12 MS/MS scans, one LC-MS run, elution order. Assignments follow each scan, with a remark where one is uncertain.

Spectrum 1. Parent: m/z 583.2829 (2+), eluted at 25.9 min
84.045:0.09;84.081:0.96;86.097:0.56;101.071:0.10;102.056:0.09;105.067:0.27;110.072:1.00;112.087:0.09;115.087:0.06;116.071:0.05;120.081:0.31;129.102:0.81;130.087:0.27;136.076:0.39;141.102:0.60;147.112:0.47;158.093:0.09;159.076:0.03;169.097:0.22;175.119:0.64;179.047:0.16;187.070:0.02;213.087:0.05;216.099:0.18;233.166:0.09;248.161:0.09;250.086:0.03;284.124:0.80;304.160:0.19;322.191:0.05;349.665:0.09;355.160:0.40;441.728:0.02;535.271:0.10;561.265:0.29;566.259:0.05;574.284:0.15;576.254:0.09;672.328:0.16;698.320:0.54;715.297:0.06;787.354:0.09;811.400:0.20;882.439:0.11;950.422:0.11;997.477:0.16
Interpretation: [Delta:H(2)C(2)]-AADALHQEER
Confidence in the match: 85%
Competing matches: none close
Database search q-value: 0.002
Protein match: LIMR family protein At5g01460 (At5g01460, Q9M028)
Residues: 269-278
Residues whose order the peaks leave open: A1-A2, Q7-E8
Ions assigned:
84.045,imm(E-H2O)
86.097,imm(L/I)
101.071,imm(Q)
102.056,imm(E)
110.072,imm(H)
112.087,imm(R-NH3)
141.102,a2+
158.093,y1-NH3+
159.076,int. AD-CO
169.097,b2+
175.119,y1+
187.070,int. AD
284.124,b3+
304.160,y2+
349.665,y5++
355.160,b4+
441.728,y7++
561.265,y4+
574.284,precursor-H2O++
698.320,y5+
811.400,y6+
882.439,y7+
997.477,y8+

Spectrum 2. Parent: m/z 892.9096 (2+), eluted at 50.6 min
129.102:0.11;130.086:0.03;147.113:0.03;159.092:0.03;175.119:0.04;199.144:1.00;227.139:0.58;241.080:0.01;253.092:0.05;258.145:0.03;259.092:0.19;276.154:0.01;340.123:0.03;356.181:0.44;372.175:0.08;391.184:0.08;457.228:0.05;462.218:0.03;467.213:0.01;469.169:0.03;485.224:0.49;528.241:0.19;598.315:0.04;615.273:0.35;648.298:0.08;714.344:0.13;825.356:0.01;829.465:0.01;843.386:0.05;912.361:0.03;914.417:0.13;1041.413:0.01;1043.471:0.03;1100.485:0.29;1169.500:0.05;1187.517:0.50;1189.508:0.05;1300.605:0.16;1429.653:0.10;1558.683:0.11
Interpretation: [Delta:H(2)C(2)]-SLEELSGEAEVSHDEK
Confidence in the match: 85%
Competing matches: none close
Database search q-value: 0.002
Residues whose order the peaks leave open: S1-L2
Ions assigned:
129.102,y1-H2O+
130.086,y1-NH3+
147.113,y1+
199.144,a2+
227.139,b2+
241.080,int. EE-H2O
253.092,int. HD
258.145,y2-H2O+
259.092,int. EE
276.154,y2+
340.123,int. SHD
356.181,b3+
372.175,int. LEE
391.184,y3+
457.228,a4+
467.213,b4-H2O+
469.169,int. SHDE
485.224,b4+
528.241,y4+
598.315,b5+
615.273,y5+
714.344,y6+
843.386,y7+
914.417,y8+
1043.471,y9+
1100.485,y10+
1169.500,y11-H2O+
1187.517,y11+
1300.605,y12+
1429.653,y13+
1558.683,y14+

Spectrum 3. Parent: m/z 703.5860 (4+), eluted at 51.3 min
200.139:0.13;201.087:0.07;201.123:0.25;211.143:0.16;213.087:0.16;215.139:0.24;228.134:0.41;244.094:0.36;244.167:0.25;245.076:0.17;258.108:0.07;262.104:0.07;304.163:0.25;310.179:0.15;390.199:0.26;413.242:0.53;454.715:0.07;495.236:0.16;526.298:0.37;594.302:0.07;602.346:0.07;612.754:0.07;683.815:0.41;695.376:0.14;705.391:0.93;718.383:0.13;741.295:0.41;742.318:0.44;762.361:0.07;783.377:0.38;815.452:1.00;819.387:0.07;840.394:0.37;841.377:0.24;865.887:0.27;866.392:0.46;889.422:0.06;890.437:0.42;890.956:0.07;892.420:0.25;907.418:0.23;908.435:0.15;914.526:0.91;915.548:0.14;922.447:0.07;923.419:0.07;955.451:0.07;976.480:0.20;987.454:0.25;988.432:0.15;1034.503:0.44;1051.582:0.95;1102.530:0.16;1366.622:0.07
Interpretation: VGAETGTEGTETIAKPGVVEETGGIKQD, carrying a calcium ion in place of two protons (+37.947 Da) at an undetermined site
Confidence in the match: 40%
Competing matches: none close
Ions assigned:
200.139,a3+
228.134,b3+
244.094,y2-H2O+
245.076,y2-NH3+
258.108,int. GAE
262.104,y2+
390.199,y3+
683.815,y13++
718.383,y7+
783.377,y15++
890.437,y17++
890.956,b19-NH3++
1366.622,y13+

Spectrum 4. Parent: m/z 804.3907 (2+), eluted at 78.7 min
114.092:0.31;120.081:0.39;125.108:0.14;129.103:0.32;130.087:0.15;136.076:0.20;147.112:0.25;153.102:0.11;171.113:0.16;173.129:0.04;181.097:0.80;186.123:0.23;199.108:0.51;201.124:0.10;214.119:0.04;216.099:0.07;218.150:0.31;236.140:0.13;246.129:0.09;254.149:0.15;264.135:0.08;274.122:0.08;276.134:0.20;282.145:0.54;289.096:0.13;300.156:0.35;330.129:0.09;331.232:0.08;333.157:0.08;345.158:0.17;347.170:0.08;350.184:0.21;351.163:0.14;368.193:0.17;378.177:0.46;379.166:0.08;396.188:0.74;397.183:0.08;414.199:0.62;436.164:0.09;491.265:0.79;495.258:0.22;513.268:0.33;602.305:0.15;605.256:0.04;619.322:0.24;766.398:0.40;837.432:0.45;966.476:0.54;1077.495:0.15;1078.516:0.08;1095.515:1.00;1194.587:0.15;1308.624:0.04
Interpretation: [Acetyl]-VGTNVEEAFQC[Carbamidomethyl]IAK
Confidence in the match: 90%
Competing matches: none close
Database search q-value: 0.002
Protein match: Ras-related protein RABG3f (RABG3F, Q9LS94)
Residues: 161-174
Residues whose order the peaks leave open: V1-G2
Ions assigned:
114.092,a1+
120.081,imm(F)
129.103,y1-H2O+
130.087,y1-NH3+
147.112,y1+
171.113,a2+
181.097,b2-H2O+
186.123,int. NV-CO
199.108,b2+
201.124,y2-NH3+
214.119,int. NV
216.099,int. TN
218.150,y2+
246.129,int. C[Carbamidomethyl]I-CO
274.122,int. C[Carbamidomethyl]I
276.134,int. FQ
282.145,b3-H2O+
289.096,int. QC[Carbamidomethyl]
300.156,b3+
330.129,int. EEA
331.232,y3+
345.158,int. C[Carbamidomethyl]IA
347.170,int. AFQ
396.188,b4-H2O+
414.199,b4+
436.164,int. FQC[Carbamidomethyl]
491.265,y4+
495.258,b5-H2O+
513.268,b5+
602.305,y5-NH3+
619.322,y5+
766.398,y6+
837.432,y7+
966.476,y8+
1077.495,y9-H2O+
1095.515,y9+
1194.587,y10+
1308.624,y11+

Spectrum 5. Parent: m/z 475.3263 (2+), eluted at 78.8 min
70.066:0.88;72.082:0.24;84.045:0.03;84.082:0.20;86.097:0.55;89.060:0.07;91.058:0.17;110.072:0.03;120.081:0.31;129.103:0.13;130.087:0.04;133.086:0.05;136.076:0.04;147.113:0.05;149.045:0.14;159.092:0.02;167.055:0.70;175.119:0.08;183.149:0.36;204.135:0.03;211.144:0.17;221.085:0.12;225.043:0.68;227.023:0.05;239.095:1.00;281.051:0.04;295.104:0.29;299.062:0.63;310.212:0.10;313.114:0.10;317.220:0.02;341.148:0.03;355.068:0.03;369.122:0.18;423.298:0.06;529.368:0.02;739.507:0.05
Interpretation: PLPLVLLGK
Confidence in the match: 75%
Competing matches: none close
Ions assigned:
70.066,imm(P)
72.082,imm(V)
84.082,imm(K-NH3)
86.097,imm(L/I)
129.103,y1-H2O+
130.087,y1-NH3+
147.113,y1+
183.149,a2+
204.135,y2+
211.144,b2+
310.212,int. PLV
317.220,y3+
423.298,int. LPLV
529.368,y5+
739.507,y7+

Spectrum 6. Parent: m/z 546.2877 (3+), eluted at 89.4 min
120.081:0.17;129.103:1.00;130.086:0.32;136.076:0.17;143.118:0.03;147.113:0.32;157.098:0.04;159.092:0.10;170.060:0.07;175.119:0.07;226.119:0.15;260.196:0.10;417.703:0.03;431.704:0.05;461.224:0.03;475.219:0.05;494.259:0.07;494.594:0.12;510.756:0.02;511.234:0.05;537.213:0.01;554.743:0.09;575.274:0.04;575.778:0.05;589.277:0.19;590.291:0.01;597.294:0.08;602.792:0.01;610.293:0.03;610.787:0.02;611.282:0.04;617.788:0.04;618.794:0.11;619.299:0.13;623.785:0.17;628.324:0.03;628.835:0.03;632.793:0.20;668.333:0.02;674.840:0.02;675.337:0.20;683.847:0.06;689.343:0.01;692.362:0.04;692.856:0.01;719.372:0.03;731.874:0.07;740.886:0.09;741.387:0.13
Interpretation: GVPQITVESVESLIK with a calcium ion in place of two protons (+37.947 Da) (unlocalised)
Confidence in the match: 40%
Competing matches: none close
Ions assigned:
129.103,a2+
130.086,y1-NH3+
147.113,y1+
157.098,b2+
226.119,int. PQ
260.196,y2+
494.259,y13+++
494.594,y13+++ 13C
628.324,y11++
683.847,y12-NH3++
692.362,y12++
731.874,y13-H2O++
740.886,y13++
741.387,y13++ 13C

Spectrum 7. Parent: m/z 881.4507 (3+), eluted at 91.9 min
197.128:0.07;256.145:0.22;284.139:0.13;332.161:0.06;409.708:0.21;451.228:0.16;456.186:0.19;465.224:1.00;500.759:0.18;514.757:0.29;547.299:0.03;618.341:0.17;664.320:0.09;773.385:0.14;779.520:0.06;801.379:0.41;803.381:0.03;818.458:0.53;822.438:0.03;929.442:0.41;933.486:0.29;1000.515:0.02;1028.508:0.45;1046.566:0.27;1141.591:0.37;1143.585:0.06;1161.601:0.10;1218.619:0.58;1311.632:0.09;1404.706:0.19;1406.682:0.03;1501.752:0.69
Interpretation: [Delta:H(2)C(2)]-LGLC[Carbamidomethyl]HGHQVIPWGDLDSLAMLQR
Confidence in the match: 90%
Competing matches: none close
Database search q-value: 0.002
Protein match: Vacuolar protein sorting-associated protein 29 (VPS29, Q9STT2)
Residues: 83-105
Residues whose order the peaks leave open: L1-G2, L3-G6, S17-L18, M20-R23
Ions assigned:
197.128,b2+
256.145,int. PW-CO
284.139,int. PW
456.186,int. PWGD
465.224,b8++
514.757,b9++
547.299,y4+
618.341,y5+
664.320,b6+
773.385,a7+
801.379,b7+
818.458,y7+
929.442,b8+
933.486,y8+
1000.515,a9+
1028.508,b9+
1046.566,y9+
1141.591,b10+
1143.585,y10-H2O+
1161.601,y10+
1218.619,y11+
1404.706,y12+
1501.752,y13+

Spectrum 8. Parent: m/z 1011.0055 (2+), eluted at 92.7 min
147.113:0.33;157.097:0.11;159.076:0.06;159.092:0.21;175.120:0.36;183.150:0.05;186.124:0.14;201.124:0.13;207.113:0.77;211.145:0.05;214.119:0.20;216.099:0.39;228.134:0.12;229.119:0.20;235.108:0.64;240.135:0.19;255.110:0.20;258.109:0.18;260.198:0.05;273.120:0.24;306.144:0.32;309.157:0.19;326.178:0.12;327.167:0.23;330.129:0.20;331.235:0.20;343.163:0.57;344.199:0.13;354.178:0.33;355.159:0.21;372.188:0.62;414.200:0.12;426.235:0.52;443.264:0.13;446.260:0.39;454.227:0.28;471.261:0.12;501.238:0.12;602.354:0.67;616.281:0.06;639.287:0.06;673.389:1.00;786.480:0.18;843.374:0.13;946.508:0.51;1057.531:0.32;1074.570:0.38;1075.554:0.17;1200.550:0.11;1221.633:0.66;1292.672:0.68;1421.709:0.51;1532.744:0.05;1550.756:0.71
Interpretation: VGTNVEEAFQC[Carbamidomethyl]IAK[Formyl]DALK
Confidence in the match: 90%
Competing matches: none close
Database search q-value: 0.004
Protein match: Ras-related protein RABG3f (RABG3F, Q9LS94)
Residues: 161-178
Residues whose order the peaks leave open: V1-G2, T3-N4
Ions assigned:
147.113,y1+
157.097,b2+
159.076,int. GT
186.124,int. NV-CO
201.124,int. VE-CO
214.119,int. NV
216.099,int. TN
228.134,int. AK[Formyl]
229.119,int. VE
240.135,b3-H2O+
255.110,int. GTN-H2O
260.198,y2+
273.120,int. GTN
330.129,int. EEA
331.235,y3+
343.163,int. NVE
354.178,b4-H2O+
355.159,b4-NH3+
372.188,b4+
414.200,int. AK[Formyl]DA
443.264,a5+
446.260,y4+
454.227,b5-NH3+
471.261,b5+
602.354,y5+
673.389,y6+
786.480,y7+
946.508,y8+
1057.531,y9-NH3+
1074.570,y9+
1221.633,y10+
1292.672,y11+
1421.709,y12+
1532.744,y13-H2O+
1550.756,y13+

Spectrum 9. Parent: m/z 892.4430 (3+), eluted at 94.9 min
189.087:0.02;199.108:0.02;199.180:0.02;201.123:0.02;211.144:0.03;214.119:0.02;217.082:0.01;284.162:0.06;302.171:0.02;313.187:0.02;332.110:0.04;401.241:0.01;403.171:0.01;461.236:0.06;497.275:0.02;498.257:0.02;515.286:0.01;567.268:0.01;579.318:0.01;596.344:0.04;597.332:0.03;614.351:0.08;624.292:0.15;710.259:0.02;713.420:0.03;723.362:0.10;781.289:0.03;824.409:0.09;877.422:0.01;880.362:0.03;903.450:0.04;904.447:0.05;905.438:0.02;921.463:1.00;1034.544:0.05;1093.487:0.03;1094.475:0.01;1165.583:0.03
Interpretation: TSLVNVVATGGYSEDM[Oxidation]IPTVGFNMR selected as M+1
Confidence in the match: 90%
Competing matches: none close
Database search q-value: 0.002
Residues whose order the peaks leave open: T1-S2, A8-M16, F22-R25
Ions assigned:
189.087,b2+
199.108,int. PT
201.123,int. SL
211.144,int. IP
214.119,int. VN
217.082,int. SE
284.162,b3-H2O+
302.171,b3+
313.187,int. VNV
332.110,int. SED
401.241,b4+
461.236,y8++
497.275,b5-H2O+
498.257,b5-NH3+
515.286,b5+
567.268,y4+
596.344,b6-H2O+
614.351,b6+
624.292,y5+
713.420,b7+
723.362,y6+
824.409,y7+
903.450,y8-H2O+
904.447,y8-H2O+ 13C
921.463,y8+
1034.544,y9+

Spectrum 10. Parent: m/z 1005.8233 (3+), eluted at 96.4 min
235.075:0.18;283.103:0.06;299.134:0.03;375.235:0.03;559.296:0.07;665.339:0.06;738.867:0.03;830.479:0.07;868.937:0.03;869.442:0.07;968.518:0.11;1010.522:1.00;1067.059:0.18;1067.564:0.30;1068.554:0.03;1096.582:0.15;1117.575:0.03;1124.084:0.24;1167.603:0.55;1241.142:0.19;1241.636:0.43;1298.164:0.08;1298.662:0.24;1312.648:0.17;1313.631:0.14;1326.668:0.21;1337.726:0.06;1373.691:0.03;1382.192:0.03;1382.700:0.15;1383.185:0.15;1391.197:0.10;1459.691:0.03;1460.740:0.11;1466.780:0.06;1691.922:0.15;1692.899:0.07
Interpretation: SM[Oxidation]QGNFSNLPSVFLFPDREVLC[Carbamidomethyl]LGDR selected as M+1
Confidence in the match: 90%
Competing matches: none close
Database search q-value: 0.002
Residues whose order the peaks leave open: S1-M2, P10-V12, F13-L14, P16-D17, R18-R26
Ions assigned:
235.075,b2+
299.134,b3-CH4SO+
559.296,y9++
665.339,y11++
738.867,y12++
868.937,y14++
869.442,y14++ 13C
1010.522,y17++
1067.059,y18++
1067.564,y18++ 13C
1117.575,y9+
1124.084,y19++
1167.603,y20++
1241.142,y21++
1241.636,y21++ 13C
1298.164,y22++
1298.662,y22++ 13C
1312.648,y11-NH3+
1326.668,y23++
1382.192,y24-NH3++
1382.700,y24-NH3++ 13C
1459.691,y12-NH3+

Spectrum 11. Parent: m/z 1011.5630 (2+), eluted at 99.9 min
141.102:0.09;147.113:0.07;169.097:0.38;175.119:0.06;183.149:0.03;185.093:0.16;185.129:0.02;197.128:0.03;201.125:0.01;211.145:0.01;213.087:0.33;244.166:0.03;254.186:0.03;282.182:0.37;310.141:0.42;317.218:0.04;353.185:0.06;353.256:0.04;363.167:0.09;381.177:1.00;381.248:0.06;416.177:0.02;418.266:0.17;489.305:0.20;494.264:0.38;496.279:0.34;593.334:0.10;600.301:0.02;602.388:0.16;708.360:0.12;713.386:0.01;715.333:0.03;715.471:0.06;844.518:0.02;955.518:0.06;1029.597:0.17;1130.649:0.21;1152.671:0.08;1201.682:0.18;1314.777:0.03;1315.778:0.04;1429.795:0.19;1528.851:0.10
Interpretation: [Delta:H(2)C(2)]-DAPALVDLATGQEILATGIK
Confidence in the match: 90%
Competing matches: none close
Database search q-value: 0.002
Residues whose order the peaks leave open: D1-A2, G11-Q12, G18-I19
Ions assigned:
141.102,int. AP-CO
147.113,y1+
169.097,int. AP
185.093,a2+
185.129,int. AL
213.087,b2+
282.182,int. PAL
310.141,b3+
317.218,y3+
353.185,a4+
363.167,b4-H2O+
381.177,b4+
381.248,int. PALV
416.177,int. TGQE
418.266,y4+
489.305,y5+
494.264,b5+
496.279,int. PALVD
593.334,b6+
602.388,y6+
708.360,b7+
715.471,y7+
844.518,y8+
1029.597,y10+
1130.649,y11+
1201.682,y12+
1314.777,y13+
1315.778,y13+ 13C
1429.795,y14+
1528.851,y15+

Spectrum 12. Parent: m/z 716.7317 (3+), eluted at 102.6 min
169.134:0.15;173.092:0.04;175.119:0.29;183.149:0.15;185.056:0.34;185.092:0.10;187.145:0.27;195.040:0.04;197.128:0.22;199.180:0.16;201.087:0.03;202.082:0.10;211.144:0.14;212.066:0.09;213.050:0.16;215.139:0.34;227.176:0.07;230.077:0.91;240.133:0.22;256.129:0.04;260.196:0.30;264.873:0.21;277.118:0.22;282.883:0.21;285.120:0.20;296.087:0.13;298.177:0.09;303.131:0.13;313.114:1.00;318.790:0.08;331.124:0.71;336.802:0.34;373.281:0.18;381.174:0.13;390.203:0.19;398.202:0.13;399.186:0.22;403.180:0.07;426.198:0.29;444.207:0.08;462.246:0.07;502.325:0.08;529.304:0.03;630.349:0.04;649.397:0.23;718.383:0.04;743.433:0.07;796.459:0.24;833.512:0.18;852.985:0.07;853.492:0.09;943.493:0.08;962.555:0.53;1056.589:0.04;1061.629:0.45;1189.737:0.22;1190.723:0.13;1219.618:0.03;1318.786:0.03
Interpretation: N[Deamidated]NTLITTAEKVEALFELIK
Confidence in the match: 70%
Competing matches: NN[Deamidated]TLITTAEKVEALFELIK [25%]
Ions assigned for the leading candidate:
173.092,int. TA
187.145,y3++
197.128,int. TL-H2O
199.180,int. LI-CO
201.087,int. AE
202.082,a2+
212.066,b2-H2O+
213.050,b2-NH3+
215.139,int. TL
227.176,int. LI
230.077,b2+
260.196,y2+
277.118,int. FE
303.131,a3+
313.114,b3-H2O+
331.124,b3+
373.281,y3+
390.203,int. LFE
403.180,int. TTAE
426.198,b4-H2O+
444.207,b4+
502.325,y4+
649.397,y5+
796.459,y14++
833.512,y7+
852.985,y15++
853.492,y15++ 13C
962.555,y8+
1061.629,y9+
1189.737,y10+
1318.786,y11+

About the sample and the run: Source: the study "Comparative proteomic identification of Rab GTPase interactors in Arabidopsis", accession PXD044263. The biological material was derived from Arabidopsis thaliana. Experimental condition: strain: Col-0; material: roots; treatment: naphthyl acetic acid; dose: 5 µM; time: 3 days after treatment (17 days growth); medium: 0.3x Murashige and Skoog, 1% sucrose, liquid; extract: anti-GFP co-immunoprecipitation of crosslinked microsomes. Protease for the digest: trypsin. Instrument = Q Exactive.